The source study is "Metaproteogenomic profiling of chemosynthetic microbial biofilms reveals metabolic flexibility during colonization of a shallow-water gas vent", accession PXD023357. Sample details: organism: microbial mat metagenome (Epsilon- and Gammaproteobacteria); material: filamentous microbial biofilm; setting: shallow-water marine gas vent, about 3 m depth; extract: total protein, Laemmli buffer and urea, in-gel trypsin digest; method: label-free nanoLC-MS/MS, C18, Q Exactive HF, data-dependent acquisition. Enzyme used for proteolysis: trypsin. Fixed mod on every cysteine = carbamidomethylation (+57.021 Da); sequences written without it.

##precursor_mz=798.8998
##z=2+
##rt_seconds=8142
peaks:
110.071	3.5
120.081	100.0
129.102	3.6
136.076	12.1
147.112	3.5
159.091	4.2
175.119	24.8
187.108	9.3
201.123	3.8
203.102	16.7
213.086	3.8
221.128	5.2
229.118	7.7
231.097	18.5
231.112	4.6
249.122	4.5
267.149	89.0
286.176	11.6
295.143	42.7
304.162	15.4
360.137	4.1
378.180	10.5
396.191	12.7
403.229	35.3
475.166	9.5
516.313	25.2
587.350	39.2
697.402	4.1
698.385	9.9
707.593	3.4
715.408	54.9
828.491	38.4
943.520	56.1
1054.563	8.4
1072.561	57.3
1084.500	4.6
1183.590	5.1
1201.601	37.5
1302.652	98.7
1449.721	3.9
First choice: unknown